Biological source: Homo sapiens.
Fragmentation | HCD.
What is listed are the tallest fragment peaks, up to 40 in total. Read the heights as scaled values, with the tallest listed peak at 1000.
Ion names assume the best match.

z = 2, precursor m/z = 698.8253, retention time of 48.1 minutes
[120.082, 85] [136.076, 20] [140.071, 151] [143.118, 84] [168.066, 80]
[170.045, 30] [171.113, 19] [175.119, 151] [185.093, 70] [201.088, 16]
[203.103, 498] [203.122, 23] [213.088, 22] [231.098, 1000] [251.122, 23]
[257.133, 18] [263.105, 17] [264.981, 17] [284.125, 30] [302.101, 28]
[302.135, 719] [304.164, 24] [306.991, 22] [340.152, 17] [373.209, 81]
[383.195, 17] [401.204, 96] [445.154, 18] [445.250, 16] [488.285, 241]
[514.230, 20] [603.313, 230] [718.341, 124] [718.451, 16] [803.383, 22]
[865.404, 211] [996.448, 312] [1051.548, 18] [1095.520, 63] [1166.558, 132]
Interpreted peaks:
- 175.119: y1
- 304.164: y2
- 488.285: y4
- 603.313: y5
- 718.341: y6
- 865.404: y7
- 996.448: y8
- 1095.520: y9
- 1166.558: y10
- 231.098: b2
- 302.135: b3
- 401.204: b4
- 213.088: b2-H2O
- 284.125: b3-H2O
- 383.195: b4-H2O
- 514.230: b5-H2O
- 203.103: a2
- 373.209: a4
- 143.118: int(AV-CO)
- 171.113: int(AV)
- 201.088: int(EA)
- 263.105: int(FD)
- 302.101: int(DDA)
- 120.082: immonium F
Possible peptides:
- TEAVMFDDAIER (prob. 99%)
Elemental formula: C59H93N15O22S | Error: +1.4 ppm | Matched intensity: 88% | Cleavages seen: 9 of 11 | Taxon: Homo sapiens | Measured neutral mass: 1395.636 Da | Residues whose order the peaks leave open: T1-E2, A9-I10